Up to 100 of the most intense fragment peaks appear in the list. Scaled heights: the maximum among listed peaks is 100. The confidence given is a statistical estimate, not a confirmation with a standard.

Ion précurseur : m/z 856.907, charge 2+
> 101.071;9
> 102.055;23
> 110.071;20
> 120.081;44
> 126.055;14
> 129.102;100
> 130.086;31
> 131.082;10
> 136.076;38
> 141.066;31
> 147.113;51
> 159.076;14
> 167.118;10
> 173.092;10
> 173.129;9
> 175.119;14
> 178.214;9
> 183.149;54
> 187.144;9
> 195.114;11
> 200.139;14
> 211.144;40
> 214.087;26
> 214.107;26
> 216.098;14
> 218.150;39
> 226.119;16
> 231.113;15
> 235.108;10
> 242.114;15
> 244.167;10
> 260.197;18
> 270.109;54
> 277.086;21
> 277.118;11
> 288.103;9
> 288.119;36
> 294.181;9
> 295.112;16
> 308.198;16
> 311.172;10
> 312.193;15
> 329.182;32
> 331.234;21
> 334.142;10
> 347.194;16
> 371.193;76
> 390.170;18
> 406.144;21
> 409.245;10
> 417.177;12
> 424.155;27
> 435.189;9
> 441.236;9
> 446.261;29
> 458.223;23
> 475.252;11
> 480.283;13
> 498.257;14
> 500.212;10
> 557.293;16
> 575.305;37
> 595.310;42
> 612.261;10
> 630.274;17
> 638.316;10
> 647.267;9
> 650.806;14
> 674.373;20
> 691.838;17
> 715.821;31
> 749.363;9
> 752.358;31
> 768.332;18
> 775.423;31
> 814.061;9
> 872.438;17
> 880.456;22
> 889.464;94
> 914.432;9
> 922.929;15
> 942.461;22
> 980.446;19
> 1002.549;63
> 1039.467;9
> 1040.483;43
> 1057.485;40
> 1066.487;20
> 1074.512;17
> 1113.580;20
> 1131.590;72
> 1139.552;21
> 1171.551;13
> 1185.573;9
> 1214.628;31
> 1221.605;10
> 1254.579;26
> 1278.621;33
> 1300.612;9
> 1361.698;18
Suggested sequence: GTEFM(+15.99)EINTVEDAIK
Estimated probability: 0.99
Chemical formula: C73H117N17O28S
Matched intensity: 48%
Order not shown by the fragments: G1-T2
Peaks accounted for:
147.113	y1
260.197	y2
331.234	y3
446.261	y4
575.305	y5
674.373	y6
775.423	y7
889.464	y8
1002.549	y9
1131.590	y10
1278.621	y11
159.076	b2
288.119	b3
435.189	b4
129.102	y1-H2O
130.086	y1-NH3
557.293	y5-H2O
872.438	y8-NH3
1113.580	y10-H2O
1214.628	y11-CH4SO
1361.698	y12-CH4SO
141.066	b2-H2O
270.109	b3-H2O
417.177	b4-H2O
647.267	b6-CH4SO
1074.512	b10-CH4SO
131.082	a2
311.172	int INT-H2O
329.182	int INT
390.170	int M(+15.99)EI
406.144	int EFM(+15.99)-H2O
424.155	int EFM(+15.99)
458.223	int EINT
102.055	imm(E)
120.081	imm(F)

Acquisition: The biological source of the sample is Borreliella burgdorferi. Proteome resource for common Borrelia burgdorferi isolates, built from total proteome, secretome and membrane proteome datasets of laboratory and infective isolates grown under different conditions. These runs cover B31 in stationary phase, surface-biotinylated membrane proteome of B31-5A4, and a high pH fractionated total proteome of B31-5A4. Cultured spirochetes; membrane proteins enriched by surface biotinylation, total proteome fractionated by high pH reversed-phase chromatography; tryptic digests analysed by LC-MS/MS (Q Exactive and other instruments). The sample: run type: fraction series; strain: B31-5A4; extract: total proteome, high pH reversed-phase fractionation; fraction: fraction 11.